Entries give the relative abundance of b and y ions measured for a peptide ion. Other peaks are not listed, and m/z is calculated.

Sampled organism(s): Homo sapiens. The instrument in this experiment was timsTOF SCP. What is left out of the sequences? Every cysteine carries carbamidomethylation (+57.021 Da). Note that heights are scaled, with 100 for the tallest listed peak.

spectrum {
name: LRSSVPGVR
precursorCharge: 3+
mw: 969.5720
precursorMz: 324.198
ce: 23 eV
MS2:
543.325 ... 47 (b5), 444.257 ... 100 (b4), 429.251 ... 24 (y8^2+), 428.262 ... 83 (y4), 357.224 ... 44 (b3), 331.209 ... 67 (y3), 274.187 ... 25 (y2), 270.192 ... 22 (b2)
}

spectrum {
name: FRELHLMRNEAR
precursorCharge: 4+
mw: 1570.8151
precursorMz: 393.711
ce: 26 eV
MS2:
796.446 ... 13 (b6), 776.383 ... 12 (y6), 683.362 ... 20 (b5), 645.343 ... 3 (y5), 546.303 ... 72 (b4), 542.298 ... 26 (b8^2+), 513.767 ... 29 (y8^2+), 489.242 ... 32 (y4),
464.247 ... 38 (b7^2+), 445.237 ... 100 (y7^2+), 433.219 ... 63 (b3), 398.727 ... 35 (b6^2+), 388.695 ... 61 (y6^2+), 375.199 ... 27 (y3), 342.185 ... 48 (b5^2+), 323.175 ... 25 (y5^2+),
304.177 ... 48 (b2), 246.156 ... 29 (y2), 245.124 ... 28 (y4^2+)
}

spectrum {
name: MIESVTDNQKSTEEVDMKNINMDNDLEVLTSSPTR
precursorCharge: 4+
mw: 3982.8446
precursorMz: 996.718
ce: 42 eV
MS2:
1147.044 ... 71 (y20^2+), 989.526 ... 54 (y9), 902.941 ... 84 (y16^2+), 860.484 ... 74 (y8), 796.859 ... 96 (b14^2+), 761.415 ... 100 (y7), 648.331 ... 81 (y6), 617.293 ... 68 (b11^2+),
547.283 ... 90 (y5), 495.267 ... 87 (y9^2+), 460.251 ... 94 (y4), 381.211 ... 68 (y7^2+), 374.174 ... 63 (b3), 373.219 ... 81 (y3)
}

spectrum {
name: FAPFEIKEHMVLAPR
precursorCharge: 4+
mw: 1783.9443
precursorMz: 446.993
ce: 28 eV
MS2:
952.503 ... 53 (y8), 833.456 ... 15 (b7), 823.461 ... 8 (y7), 735.400 ... 39 (y12^2+), 686.402 ... 38 (y6), 661.866 ... 49 (y11^2+), 597.345 ... 53 (y10^2+), 555.361 ... 38 (y5),
540.803 ... 49 (y9^2+), 476.755 ... 44 (y8^2+), 463.234 ... 52 (b4), 456.293 ... 100 (y4), 417.231 ... 35 (b7^2+), 412.234 ... 44 (y7^2+), 343.209 ... 51 (y3), 272.172 ... 47 (y2),
219.113 ... 36 (b2)
}

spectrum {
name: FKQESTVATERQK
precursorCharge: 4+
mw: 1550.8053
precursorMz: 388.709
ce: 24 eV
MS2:
732.400 ... 34 (y6), 661.363 ... 47 (y5), 560.315 ... 88 (y4), 466.762 ... 100 (y8^2+), 431.272 ... 55 (y3), 416.238 ... 66 (y7^2+), 404.229 ... 50 (b3), 366.704 ... 100 (y6^2+),
276.171 ... 50 (b2)
}

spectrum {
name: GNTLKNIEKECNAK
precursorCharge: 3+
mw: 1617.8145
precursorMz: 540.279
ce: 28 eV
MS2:
1105.531 ... 15 (y9), 991.488 ... 8 (y8), 878.404 ... 17 (y7), 870.468 ... 18 (b8), 781.404 ... 29 (y13^2+), 749.361 ... 44 (y6), 741.425 ... 28 (b7), 736.862 ... 28 (b13^2+),
724.382 ... 39 (y12^2+), 701.343 ... 25 (b12^2+), 673.858 ... 72 (y11^2+), 644.322 ... 40 (b11^2+), 628.341 ... 48 (b6), 621.266 ... 100 (y5), 617.316 ... 42 (y10^2+), 564.306 ... 18 (b10^2+),
553.269 ... 37 (y9^2+), 514.298 ... 34 (b5), 496.247 ... 41 (y8^2+), 492.223 ... 55 (y4), 439.705 ... 37 (y7^2+), 386.203 ... 34 (b4), 375.184 ... 36 (y6^2+), 371.216 ... 29 (b7^2+),
332.193 ... 24 (y3), 314.674 ... 38 (b6^2+), 311.137 ... 37 (y5^2+), 273.119 ... 61 (b3)
}

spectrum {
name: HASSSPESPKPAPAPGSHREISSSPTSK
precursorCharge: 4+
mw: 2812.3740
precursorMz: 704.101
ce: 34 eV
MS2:
903.461 ... 73 (y18^2+), 819.416 ... 54 (y16^2+), 783.327 ... 62 (b8), 696.295 ... 38 (b7), 693.341 ... 18 (y7), 614.818 ... 51 (y11^2+), 606.309 ... 78 (y6), 553.267 ... 76 (b11^2+),
470.199 ... 72 (b5), 383.167 ... 93 (b4), 296.135 ... 100 (b3), 234.145 ... 62 (y2), 209.103 ... 55 (b2)
}

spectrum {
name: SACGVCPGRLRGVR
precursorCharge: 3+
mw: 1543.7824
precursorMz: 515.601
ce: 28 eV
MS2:
693.864 ... 74 (y12^2+), 685.843 ... 96 (b13^2+), 613.849 ... 89 (y11^2+), 600.394 ... 26 (y5), 585.338 ... 100 (y10^2+), 535.804 ... 32 (y9^2+), 487.310 ... 29 (y4), 455.788 ... 29 (y8^2+),
331.209 ... 57 (y3)
}

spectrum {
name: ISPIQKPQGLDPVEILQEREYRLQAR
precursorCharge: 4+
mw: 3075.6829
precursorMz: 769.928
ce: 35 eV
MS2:
1205.646 ... 47 (y20^2+), 1177.658 ... 10 (b11), 1064.579 ... 11 (y17^2+), 1008.037 ... 33 (y16^2+), 950.524 ... 58 (y15^2+), 806.463 ... 47 (y6), 787.942 ... 21 (y12^2+), 764.466 ... 24 (b7),
731.400 ... 47 (y11^2+), 667.414 ... 53 (b6), 643.400 ... 36 (y5), 539.319 ... 61 (b5), 487.299 ... 49 (y4), 411.260 ... 62 (b4), 403.735 ... 100 (y6^2+), 374.215 ... 69 (y3),
298.176 ... 25 (b3)
}

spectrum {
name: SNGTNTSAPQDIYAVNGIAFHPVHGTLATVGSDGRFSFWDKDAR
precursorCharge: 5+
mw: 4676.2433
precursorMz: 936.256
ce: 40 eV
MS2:
1633.745 ... 10 (b16), 958.422 ... 30 (b10), 937.453 ... 88 (y7), 922.440 ... 63 (y16^2+), 871.916 ... 46 (y15^2+), 822.382 ... 60 (y14^2+), 733.311 ... 47 (b8), 575.242 ... 39 (b6),
489.278 ... 59 (y4), 474.194 ... 67 (b5), 246.156 ... 100 (y2)
}

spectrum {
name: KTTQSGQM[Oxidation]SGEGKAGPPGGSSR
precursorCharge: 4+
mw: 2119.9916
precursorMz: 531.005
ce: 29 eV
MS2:
878.404 ... 39 (b8), 785.390 ... 24 (y9), 731.368 ... 12 (b7), 714.353 ... 49 (y8), 695.823 ... 99 (y15^2+), 657.331 ... 41 (y7), 622.305 ... 52 (y14^2+), 603.310 ... 74 (b6),
560.279 ... 83 (y6), 546.288 ... 39 (b5), 463.226 ... 52 (y5), 459.256 ... 65 (b4), 457.246 ... 77 (y10^2+), 357.680 ... 91 (y8^2+), 349.183 ... 66 (y3), 329.169 ... 100 (y7^2+),
280.643 ... 49 (y6^2+)
}